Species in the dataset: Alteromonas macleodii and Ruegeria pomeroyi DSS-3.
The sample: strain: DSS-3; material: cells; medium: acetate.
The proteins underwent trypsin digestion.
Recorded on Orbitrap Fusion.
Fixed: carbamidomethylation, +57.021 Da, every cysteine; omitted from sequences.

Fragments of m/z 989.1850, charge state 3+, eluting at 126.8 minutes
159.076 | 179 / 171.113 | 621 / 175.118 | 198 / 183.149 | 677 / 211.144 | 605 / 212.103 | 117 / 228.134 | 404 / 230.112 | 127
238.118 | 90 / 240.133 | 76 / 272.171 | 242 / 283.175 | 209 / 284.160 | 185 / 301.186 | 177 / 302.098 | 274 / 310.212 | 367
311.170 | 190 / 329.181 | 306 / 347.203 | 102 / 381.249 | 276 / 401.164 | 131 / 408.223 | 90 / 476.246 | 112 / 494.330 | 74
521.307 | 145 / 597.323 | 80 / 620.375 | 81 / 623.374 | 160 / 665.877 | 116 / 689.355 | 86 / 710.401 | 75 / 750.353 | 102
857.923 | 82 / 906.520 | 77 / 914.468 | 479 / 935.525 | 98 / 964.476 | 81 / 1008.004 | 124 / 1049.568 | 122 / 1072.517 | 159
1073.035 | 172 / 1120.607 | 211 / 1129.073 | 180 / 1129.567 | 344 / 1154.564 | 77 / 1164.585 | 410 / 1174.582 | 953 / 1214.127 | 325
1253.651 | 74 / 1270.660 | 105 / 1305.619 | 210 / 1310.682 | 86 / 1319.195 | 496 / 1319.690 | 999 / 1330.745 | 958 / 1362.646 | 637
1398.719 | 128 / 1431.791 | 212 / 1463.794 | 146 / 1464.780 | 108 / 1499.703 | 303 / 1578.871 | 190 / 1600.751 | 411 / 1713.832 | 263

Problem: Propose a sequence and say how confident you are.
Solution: VAGTPIVALESTIITHGMPYPQNVETAR (secure, 99%)

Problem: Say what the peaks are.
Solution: 159.076 GT internal, 171.113 b2, 175.118 y1, 183.149 PI-CO internal, 211.144 PI internal, 228.134 b3, 230.112 y4-NH3^2, 301.186 a4, 310.212 PIV internal, 311.170 b4-H2O, 329.181 b4, 347.203 y3, 381.249 PIVA internal, 408.223 b5-H2O, 476.246 y4, 494.330 PIVAL internal, 521.307 b6-H2O, 620.375 b7-H2O, 623.374 PIVALE internal, 689.355 y6, 750.353 y13^2, 914.468 y8, 1008.004 y18^2, 1072.517 y19^2, 1129.073 y20^2, 1129.567 y20^2 isotope, 1164.585 y21^2, 1174.582 y10, 1214.127 y22^2, 1270.660 y23^2, 1305.619 y11, 1310.682 y24-NH3^2, 1319.195 y24^2, 1319.690 y24^2 isotope, 1362.646 y12, 1499.703 y13, 1600.751 y14, 1713.832 y15
Probably co-isolated: DGEVFTPIANGTFLAGITR [z=2] - 302.098 b3, 401.164 b4, 935.525 y9, 1049.568 y10, 1120.607 y11, 1330.745 y13, 1431.791 y14, 1578.871 y15